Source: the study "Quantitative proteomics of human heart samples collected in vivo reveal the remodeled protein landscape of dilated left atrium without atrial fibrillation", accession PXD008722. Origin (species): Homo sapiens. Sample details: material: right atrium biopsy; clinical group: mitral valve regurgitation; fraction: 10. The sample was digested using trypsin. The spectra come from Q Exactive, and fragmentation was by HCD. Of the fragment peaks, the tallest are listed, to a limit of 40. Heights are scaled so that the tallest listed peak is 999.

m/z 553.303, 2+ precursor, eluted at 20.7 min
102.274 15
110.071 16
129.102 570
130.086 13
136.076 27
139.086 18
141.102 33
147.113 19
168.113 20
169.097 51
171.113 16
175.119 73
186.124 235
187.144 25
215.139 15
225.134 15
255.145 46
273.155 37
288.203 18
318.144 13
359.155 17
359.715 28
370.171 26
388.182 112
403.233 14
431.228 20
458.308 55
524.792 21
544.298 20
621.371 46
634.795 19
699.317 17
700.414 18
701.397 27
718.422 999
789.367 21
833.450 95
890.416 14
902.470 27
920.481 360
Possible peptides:
* GKSDPYGIIR: 99%
Modifications: none; Chemical formula: C49H80N14O15; Matched intensity: 73%; From protein: Extended synaptotagmin-2 (ESYT2, A0FGR8); Residues: 410-419; Measured neutral mass: 1104.591 Da; Order not fixed by the main ion series: G7-I8
Fragment matches:
m/z 136.076: imm Y
m/z 168.113: b2-H2O
m/z 169.097: b2-NH3
m/z 171.113: internal-GI
m/z 175.119: y1
m/z 186.124: b2
m/z 255.145: b3-H2O
m/z 273.155: b3
m/z 288.203: y2
m/z 318.144: internal-PYG
m/z 359.715: y6++
m/z 370.171: b4-H2O
m/z 388.182: b4
m/z 431.228: internal-PYGI
m/z 458.308: y4
m/z 524.792: y9++
m/z 544.298: parent-H2O++
m/z 621.371: y5
m/z 701.397: y6-NH3
m/z 718.422: y6
m/z 833.450: y7
m/z 902.470: y8-H2O
m/z 920.481: y8